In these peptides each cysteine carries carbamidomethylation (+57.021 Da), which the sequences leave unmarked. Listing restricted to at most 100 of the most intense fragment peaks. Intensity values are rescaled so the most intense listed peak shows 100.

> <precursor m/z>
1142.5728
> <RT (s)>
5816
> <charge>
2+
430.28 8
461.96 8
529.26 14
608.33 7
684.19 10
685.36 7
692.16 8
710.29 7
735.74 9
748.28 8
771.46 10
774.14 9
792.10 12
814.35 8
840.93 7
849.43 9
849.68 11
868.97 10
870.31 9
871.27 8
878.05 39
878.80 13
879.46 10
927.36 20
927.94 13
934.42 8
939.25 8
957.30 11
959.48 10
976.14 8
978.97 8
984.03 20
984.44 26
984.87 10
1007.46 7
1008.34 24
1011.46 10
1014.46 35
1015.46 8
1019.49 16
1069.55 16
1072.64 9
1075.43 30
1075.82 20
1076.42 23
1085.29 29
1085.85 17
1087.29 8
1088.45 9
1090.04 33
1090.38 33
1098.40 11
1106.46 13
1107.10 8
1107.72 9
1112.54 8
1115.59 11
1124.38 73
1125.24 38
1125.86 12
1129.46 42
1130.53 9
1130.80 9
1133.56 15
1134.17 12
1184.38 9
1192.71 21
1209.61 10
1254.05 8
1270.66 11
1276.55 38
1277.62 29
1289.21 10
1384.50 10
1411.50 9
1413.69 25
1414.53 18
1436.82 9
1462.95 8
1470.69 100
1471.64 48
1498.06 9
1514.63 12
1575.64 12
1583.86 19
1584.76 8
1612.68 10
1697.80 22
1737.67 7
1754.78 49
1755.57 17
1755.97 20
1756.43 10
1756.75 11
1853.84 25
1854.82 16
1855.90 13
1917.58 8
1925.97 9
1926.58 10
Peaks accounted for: 430.28 [y4], 529.26 [y5], 684.19 [b7-NH3], 735.74 [y13++], 748.28 [b14-H2O++], 771.46 [y7], 814.35 [b8], 849.43 [y15++], 878.05 [y16++], 927.36 [y17++], 984.03 [y18++], 1008.34 [b10], 1014.46 [y9], 1015.46 [y9 isotope], 1019.49 [y19++], 1129.46 [y10], 1130.53 [y10 isotope], 1133.56 [prec-H2O++], 1276.55 [y11], 1277.62 [y11 isotope], 1384.50 [b13], 1413.69 [y12], 1414.53 [y12 isotope], 1470.69 [y13], 1471.64 [y13 isotope], 1583.86 [y14], 1584.76 [y14 isotope], 1697.80 [y15], 1754.78 [y16], 1853.84 [y17]
Proposed peptide: DMAIVGNIGHFDNEIEVAALR (confidence 0.99)
PTMs: none
Chemical formula: C99H158N28O32S
Theoretical neutral mass: 2283.1318 Da
Mass error: -0.3 ppm
Share of listed intensity explained: 43%
Cleavages seen: 15 of 20
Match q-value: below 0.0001
Observed mass: 2283.131 Da

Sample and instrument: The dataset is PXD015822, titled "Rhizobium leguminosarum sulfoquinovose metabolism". Sample organism: Rhizobium cf. leguminosarum. Conditions of this sample: material: whole cell lysate; treatment: sulfoquinovose. Proteins were subjected to digestion with trypsin. The mass spectrometer used was LTQ Orbitrap Elite, with CID as the fragmentation method. Fragment masses are of low resolution, good to about 0.5 m/z.